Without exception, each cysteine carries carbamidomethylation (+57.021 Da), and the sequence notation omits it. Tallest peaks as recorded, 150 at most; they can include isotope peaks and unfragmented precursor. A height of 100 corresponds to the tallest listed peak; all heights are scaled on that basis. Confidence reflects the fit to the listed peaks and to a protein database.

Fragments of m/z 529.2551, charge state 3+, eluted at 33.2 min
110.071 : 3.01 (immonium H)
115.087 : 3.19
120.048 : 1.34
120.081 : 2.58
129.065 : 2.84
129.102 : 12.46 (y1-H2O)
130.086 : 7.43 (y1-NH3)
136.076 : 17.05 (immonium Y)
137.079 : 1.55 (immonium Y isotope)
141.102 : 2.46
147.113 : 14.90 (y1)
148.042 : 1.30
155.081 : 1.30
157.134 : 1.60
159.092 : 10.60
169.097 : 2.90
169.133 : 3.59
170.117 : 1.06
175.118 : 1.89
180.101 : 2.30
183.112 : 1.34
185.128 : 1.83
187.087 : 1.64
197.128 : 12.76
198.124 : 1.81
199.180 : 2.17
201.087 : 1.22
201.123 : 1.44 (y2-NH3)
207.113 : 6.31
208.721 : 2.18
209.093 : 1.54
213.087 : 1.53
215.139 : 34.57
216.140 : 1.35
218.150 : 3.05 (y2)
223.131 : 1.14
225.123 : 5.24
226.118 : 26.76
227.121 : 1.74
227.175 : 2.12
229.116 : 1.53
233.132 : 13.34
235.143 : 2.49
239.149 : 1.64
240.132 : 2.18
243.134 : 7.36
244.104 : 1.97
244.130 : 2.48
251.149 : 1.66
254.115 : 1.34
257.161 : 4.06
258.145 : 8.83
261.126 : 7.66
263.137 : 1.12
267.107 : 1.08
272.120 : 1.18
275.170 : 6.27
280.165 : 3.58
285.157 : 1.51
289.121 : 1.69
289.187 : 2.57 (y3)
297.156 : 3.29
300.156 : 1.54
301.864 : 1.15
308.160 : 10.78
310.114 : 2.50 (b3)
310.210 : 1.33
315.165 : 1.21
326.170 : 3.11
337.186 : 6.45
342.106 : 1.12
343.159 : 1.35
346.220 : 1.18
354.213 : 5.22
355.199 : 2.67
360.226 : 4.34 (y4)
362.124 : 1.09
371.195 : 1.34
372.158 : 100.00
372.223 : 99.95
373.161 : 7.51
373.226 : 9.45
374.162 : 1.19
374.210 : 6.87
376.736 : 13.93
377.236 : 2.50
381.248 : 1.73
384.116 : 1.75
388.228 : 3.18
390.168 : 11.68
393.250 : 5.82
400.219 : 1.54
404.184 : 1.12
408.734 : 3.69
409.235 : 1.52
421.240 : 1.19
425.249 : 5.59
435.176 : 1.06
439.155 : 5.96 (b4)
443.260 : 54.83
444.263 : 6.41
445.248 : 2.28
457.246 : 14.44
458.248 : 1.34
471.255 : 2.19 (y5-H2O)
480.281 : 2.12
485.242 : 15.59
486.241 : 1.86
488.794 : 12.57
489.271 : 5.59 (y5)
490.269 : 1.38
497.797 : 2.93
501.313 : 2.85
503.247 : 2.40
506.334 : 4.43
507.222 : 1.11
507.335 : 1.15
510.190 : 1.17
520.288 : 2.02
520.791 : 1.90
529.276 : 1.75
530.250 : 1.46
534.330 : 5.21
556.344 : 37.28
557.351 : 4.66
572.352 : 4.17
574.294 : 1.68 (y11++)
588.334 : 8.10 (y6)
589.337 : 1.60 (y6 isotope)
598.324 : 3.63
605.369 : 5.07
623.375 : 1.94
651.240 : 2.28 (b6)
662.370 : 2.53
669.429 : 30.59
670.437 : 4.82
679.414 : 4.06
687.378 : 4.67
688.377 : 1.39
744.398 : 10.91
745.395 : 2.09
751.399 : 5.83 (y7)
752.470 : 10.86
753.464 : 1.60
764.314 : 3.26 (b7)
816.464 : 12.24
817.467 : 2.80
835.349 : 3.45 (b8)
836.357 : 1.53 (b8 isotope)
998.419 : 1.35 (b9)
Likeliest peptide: GDHEPDLAYVEAAAK
Confidence: highly likely
Modifications: none; Calculated mass: 1584.7420 Da; Explained intensity: 12%; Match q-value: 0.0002; Measured neutral mass: 1584.743 Da; Residues the ladder does not order: G1-H3, P5-D6

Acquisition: The proteins had been digested by trypsin. Instrument and fragmentation method: Q Exactive, HCD.